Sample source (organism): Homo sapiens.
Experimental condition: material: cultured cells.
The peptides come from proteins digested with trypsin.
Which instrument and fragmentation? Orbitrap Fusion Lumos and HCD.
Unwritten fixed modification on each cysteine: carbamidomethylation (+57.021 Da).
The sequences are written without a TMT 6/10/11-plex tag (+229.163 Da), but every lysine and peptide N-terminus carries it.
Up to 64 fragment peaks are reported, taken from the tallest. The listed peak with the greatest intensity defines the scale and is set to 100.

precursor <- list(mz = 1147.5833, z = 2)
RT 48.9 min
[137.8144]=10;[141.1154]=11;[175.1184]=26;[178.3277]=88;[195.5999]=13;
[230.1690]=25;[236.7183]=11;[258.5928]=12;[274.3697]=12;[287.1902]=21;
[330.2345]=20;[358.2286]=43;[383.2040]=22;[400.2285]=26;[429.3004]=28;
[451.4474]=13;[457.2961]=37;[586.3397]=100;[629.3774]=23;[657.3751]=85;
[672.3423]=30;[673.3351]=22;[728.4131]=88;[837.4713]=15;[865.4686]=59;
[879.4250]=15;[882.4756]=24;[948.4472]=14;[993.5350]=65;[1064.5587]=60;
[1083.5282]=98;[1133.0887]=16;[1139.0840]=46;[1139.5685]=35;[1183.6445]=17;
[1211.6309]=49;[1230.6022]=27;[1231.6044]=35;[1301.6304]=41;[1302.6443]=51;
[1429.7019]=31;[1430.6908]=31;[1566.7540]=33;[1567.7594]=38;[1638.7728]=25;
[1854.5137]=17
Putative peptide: GAVEAAHQAFPGWAGQSPGAR
P(correct): 99%
Modifications: only the fixed ones
Formula: C99[13C]4H153N30[15N]O29
Calculated monoisotopic mass: 2293.1555 Da
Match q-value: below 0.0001
Organism: Homo sapiens
Explained peaks: 175.1184 [y1], 230.1690 [whole tag], 287.1902 [b1], 330.2345 [a2], 358.2286 [b2], 383.2040 [y4-NH3], 400.2285 [y4], 429.3004 [a3], 457.2961 [b3], 586.3397 [b4], 629.3774 [a5], 657.3751 [b5], 672.3423 [y7], 728.4131 [b6], 837.4713 [a7], 865.4686 [b7], 993.5350 [b8], 1064.5587 [b9], 1083.5282 [y11], 1139.0840 [precursor-NH3^2], 1183.6445 [a10], 1211.6309 [b10], 1230.6022 [y12], 1231.6044 [y12 iso1], 1301.6304 [y13], 1302.6443 [y13 iso1], 1429.7019 [y14], 1566.7540 [y15], 1567.7594 [y15 iso1]